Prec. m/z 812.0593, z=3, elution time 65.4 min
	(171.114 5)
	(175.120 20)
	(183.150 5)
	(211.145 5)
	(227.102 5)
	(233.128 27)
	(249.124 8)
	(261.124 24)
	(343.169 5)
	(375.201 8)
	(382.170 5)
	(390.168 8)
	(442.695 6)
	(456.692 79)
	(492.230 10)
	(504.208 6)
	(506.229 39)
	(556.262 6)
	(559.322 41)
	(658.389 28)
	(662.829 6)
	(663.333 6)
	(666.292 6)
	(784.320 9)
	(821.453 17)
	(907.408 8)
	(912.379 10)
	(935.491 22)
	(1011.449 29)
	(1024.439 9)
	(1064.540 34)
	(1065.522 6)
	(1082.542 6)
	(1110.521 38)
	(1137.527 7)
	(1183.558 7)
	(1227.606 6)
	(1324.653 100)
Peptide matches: {"FTHTC[+57.0215]HQVVPYENYVALAER": "99%"}
Modified residues: carbamidomethylation on C5
Intensity explained: 85%
Bonds covered: 13 of 19
Source protein: 4-aminobutyrate aminotransferase apoenzyme (Pden_2338, A1B4I5)
Position in protein: 70-89
Protein's organism: Paracoccus denitrificans
Order taken from the database: F1-T2, H3-H6, A16-L17, A18-E19
Fragment assignments: 171.114 is VA internal, 175.120 is y1, 233.128 is PY-CO internal, 249.124 is b2, 261.124 is PY internal, 375.201 is y3, 390.168 is PYE internal, 456.692 is b7++, 504.208 is PYEN internal, 506.229 is b8++, 559.322 is y5, 658.389 is y6, 662.829 is y11++, 663.333 is y11++ iso1, 784.320 is b6, 821.453 is y7, 912.379 is b7, 935.491 is y8, 1011.449 is b8, 1064.540 is y9, 1110.521 is b9, 1227.606 is y10, 1324.653 is y11

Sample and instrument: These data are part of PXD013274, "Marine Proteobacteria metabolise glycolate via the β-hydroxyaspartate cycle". organism=Paracoccus denitrificans PD1222. Mid-exponential cells in minimal medium with succinate or glycolate; SDS lysis with heat and sonication, TCEP reduction, iodoacetamide alkylation, SP3 cleanup, trypsin digestion, C18 desalting; LC-MS/MS on Q Exactive. Sample conditions: strain: PD1222; material: cells; time: mid-exponential phase; extract: SDS lysate, tryptic peptides (SP3). Proteins were proteolysed with trypsin. MS used: Q Exactive.